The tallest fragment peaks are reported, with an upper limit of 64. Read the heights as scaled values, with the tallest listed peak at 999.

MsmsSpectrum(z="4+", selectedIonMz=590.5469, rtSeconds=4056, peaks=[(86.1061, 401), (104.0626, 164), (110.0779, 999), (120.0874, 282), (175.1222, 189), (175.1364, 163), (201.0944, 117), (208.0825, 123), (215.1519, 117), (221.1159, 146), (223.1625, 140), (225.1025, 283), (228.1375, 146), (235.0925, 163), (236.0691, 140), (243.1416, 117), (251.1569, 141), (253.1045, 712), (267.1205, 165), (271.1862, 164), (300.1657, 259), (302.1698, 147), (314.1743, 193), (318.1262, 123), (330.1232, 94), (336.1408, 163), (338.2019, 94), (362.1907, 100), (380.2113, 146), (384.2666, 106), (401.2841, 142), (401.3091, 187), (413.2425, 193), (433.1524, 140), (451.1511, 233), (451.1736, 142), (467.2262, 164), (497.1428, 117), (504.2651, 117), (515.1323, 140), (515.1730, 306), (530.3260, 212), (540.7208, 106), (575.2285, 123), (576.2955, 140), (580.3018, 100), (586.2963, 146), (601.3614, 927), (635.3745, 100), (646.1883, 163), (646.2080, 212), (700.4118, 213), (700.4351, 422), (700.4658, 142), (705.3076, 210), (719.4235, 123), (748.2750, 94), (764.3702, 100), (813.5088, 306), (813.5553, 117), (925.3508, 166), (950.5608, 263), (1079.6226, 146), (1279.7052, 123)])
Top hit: DHM[+15.9949]DMPSLHSLEHLVAEIIR
Reliability: favoured, 70%
Competing matches: DHMDM[+15.9949]PSLHSLEHLVAEIIR - outside chance, 25%
Source protein: S-ribosylhomocysteine lyase (luxS, O24931); Position in protein: 50-69
Fragment annotation under the best match: y(1) = 175.1222; a(2) = 225.1025; y(3)-NH3 = 384.2666; y(3) = 401.2841; b(4)-CH4SO = 451.1511; b(4)-H2O = 497.1428; y(4) = 530.3260; b(9)²⁺ = 540.7208; b(10)-H2O²⁺ = 575.2285; prec-NH3⁴⁺ = 586.2963; y(5) = 601.3614; b(5) = 646.1883; y(6) = 700.4351; b(12)²⁺ = 705.3076; y(7) = 813.5088; b(8)-H2O = 925.3508; y(8) = 950.5608; y(9) = 1079.6226; y(11) = 1279.7052

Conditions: Recorded for this sample: organism: Helicobacter pylori. enzyme=trypsin.